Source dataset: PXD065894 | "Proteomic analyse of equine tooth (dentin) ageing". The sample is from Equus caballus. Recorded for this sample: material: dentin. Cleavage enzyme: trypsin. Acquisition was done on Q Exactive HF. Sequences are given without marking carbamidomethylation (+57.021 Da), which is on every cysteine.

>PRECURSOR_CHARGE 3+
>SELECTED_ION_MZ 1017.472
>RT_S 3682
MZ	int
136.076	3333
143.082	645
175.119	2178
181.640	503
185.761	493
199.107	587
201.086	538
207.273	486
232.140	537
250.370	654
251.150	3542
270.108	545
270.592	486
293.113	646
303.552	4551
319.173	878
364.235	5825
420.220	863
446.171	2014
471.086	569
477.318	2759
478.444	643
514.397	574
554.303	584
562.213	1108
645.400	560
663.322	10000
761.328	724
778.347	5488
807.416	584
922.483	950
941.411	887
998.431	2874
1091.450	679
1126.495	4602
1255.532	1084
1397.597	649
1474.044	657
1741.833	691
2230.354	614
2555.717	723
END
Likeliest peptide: LHLLPSM(ox)NPDGYEVAAAEGAGYN(deam)GWTSGR
Match confidence: fair
Close rivals: LHLLP(ox)SMNPDGYEVAAAEGAGYN(deam)GWTSGR (speculative)
The doubt is over which residue is modified.
Organism: Equus caballus
Assigned peaks, taking the likeliest candidate: 175.119 y1, 232.140 y2, 319.173 y3, 420.220 y4, 663.322 y6, 778.347 y7, 941.411 y8, 998.431 y9, 1126.495 y11, 1255.532 y12, 1397.597 y14, 251.150 b2, 364.235 b3, 477.318 b4, 922.483 b8, 761.328 y7-NH3, 143.082 int(AA), 201.086 int(AE), 270.108 int(PDG), 293.113 int(YE), 446.171 int(PSM(ox)N), 562.213 int(PDGYE), 136.076 immonium Y